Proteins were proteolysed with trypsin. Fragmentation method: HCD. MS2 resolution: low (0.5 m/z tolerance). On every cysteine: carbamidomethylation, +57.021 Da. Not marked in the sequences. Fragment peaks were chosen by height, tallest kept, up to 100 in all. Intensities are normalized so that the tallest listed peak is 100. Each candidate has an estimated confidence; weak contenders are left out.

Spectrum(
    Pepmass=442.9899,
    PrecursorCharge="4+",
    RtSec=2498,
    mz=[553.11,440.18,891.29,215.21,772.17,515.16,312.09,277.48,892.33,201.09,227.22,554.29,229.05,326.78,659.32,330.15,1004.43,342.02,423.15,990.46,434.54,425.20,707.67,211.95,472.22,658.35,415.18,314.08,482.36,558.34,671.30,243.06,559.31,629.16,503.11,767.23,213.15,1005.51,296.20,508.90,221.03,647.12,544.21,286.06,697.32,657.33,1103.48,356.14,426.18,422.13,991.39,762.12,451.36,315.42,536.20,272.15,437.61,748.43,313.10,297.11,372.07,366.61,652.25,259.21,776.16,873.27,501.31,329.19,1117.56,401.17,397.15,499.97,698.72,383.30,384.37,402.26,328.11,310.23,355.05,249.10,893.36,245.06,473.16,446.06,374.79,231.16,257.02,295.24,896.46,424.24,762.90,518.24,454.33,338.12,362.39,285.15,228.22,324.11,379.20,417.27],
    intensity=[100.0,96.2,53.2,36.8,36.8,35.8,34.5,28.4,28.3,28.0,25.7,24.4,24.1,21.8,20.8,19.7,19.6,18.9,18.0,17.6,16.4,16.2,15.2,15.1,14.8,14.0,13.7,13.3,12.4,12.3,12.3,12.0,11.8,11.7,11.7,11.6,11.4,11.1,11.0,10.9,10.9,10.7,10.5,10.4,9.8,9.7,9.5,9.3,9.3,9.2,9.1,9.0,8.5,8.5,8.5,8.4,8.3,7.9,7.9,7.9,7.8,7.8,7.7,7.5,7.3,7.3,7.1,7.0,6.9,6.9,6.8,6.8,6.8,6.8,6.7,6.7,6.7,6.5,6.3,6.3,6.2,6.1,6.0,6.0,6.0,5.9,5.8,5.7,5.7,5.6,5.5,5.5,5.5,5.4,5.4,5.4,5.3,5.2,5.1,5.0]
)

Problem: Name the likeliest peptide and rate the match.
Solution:
* LIEDRVFEDVIQHR [99%]

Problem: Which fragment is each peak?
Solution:
227.22,b(2)
312.09,y(2)
314.08,b(5)++
326.78,y(5)++
328.11,a(3)
338.12,b(3)-H2O
356.14,b(3)
422.13,y(3)-H2O
423.15,y(3)-NH3
424.24,y(3)-NH3 iso1
437.61,b(7)++
440.18,y(3)
515.16,y(12)+++
536.20,y(4)-NH3
553.11,y(4)
554.29,y(4) iso1
652.25,y(5)
707.67,y(11)++
767.23,y(6)
772.17,y(12)++
896.46,y(7)
1117.56,b(9)

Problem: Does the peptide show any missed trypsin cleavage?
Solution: No cut occurred after R5, so the count is 1.